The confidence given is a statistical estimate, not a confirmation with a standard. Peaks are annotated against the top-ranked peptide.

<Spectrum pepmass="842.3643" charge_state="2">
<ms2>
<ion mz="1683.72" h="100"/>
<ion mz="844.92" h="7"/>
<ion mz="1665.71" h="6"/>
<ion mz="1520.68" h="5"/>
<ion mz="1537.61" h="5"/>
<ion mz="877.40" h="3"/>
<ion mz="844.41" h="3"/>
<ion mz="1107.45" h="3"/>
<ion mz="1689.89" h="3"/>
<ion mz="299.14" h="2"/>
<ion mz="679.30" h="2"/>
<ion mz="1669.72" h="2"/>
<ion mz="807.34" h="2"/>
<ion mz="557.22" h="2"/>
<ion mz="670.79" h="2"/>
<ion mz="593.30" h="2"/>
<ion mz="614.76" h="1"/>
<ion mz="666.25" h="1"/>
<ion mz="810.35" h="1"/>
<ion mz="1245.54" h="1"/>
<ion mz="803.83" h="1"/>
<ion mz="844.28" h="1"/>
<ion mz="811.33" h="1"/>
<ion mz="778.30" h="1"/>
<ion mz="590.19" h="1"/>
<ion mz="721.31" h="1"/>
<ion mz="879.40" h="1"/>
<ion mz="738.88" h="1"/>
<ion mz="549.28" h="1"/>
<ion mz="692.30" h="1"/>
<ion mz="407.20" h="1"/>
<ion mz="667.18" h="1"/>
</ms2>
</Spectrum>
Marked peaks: a2 299.14, y12-NH3++ 670.79, y12++ 679.30, b5 692.30, y7 721.31, b6 807.34, y8 877.40, y10 1107.45, y13 1520.68, b13 1537.61, parent 1683.72
First choice: YYLHDDREGEGSDK
How sure: confident, 99%
Other candidates: none
PTMs: none
Chemical formula: C71H102N20O28
Error: -1.9 ppm
Share of listed intensity explained: 75%
Bonds covered: 7 of 13
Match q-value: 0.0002
Source protein: Thyroid hormone receptor-associated protein 3 (Thrap3, Q569Z6)
Protein positions: 876-889
Protein's organism: Mus musculus
Stretches of unproven order: L3-H4, E8-D13

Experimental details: Organism of origin: Mus musculus. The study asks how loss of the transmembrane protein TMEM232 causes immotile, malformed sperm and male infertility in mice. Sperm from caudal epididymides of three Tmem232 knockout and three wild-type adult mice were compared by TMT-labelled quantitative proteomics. Sample conditions: material: sperm from caudal epididymis; time: 8 weeks old; multiplexed genotypes: Tmem232 knockout and wild type. Protease used: trypsin. Measurements were performed with timsTOF Pro as the instrument. Charge deconvolution was applied to those fragments whose charge was readable.